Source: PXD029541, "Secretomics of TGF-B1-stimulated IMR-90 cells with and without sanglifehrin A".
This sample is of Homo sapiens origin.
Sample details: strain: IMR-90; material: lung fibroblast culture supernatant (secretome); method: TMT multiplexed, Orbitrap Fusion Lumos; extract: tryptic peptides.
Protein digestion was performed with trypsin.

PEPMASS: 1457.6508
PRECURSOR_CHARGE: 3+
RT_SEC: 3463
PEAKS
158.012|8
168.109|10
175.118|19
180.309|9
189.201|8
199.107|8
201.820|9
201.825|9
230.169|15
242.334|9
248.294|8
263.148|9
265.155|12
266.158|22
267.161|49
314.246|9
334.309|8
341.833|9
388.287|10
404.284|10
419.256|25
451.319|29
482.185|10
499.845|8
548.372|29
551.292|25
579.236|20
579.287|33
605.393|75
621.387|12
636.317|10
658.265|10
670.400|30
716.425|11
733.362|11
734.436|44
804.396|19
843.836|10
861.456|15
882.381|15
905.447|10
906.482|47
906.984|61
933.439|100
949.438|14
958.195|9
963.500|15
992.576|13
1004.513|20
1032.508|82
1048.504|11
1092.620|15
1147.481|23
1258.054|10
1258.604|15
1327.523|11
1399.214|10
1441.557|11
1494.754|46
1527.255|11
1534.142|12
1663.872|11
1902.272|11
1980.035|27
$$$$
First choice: (tmtpro)-NC(cam)PGAEVPEGEC(cam)C(cam)PVC(cam)PDGSESP(ox)TDQETTGVEGPK(tmtpro) (10%); (tmtpro)-NC(cam)PGAEVPEGEC(cam)C(cam)P(ox)VC(cam)PDGSESPTDQETTGVEGPK(tmtpro) (10%); (tmtpro)-NC(cam)PGAEVPEGEC(cam)C(cam)PVC(cam)P(ox)DGSESPTDQETTGVEGPK(tmtpro) (10%); another sequence or form (70%)
These differ only in where the modification sits.
Neutral mass: 4369.931 Da
Fragment ions (first sequence): b6 933.439 | b7 1032.508 | y3 605.393 | y4 734.436 | b2 579.287 | y2 548.372 | y1 451.319 | a2 551.292 | b1 419.256 | a7 1004.513 | b5 804.396 | b9 1258.604 | y8 1092.620 | y4-H2O 716.425 | b4 733.362 | a6 905.447